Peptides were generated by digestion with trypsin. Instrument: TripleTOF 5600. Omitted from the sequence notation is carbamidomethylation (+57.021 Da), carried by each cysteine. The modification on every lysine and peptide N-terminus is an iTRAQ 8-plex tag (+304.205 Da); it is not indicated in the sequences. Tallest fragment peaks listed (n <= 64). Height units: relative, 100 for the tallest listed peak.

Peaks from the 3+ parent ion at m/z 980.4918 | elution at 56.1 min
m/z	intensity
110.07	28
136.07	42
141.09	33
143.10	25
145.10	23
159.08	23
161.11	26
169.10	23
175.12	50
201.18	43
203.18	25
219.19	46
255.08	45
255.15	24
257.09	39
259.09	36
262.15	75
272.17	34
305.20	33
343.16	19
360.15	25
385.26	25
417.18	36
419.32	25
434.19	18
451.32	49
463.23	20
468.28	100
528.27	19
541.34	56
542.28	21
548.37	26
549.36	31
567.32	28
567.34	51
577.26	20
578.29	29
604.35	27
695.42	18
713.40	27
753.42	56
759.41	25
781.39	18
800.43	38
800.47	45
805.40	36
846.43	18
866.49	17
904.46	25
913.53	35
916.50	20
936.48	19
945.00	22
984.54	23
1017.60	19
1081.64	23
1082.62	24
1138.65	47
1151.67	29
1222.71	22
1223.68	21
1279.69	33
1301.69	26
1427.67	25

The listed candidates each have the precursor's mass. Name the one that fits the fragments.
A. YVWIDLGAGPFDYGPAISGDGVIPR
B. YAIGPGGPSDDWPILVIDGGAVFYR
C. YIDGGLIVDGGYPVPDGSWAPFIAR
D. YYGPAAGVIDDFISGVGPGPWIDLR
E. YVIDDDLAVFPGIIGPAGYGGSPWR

Best fit: A
Matching b and y ions: 13 for A, 2 for B, 3 for C, 2 for D and 3 for E.

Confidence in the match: near certain
Peak labels:
y1: 175.12
y2-NH3: 255.15
y2: 272.17
y3: 385.26
b1: 468.28
y5: 541.34
b2: 567.34
y7: 713.40
b3: 753.42
y8: 800.43
y9: 913.53
y10: 984.54
b9: 1279.69
y13: 1301.69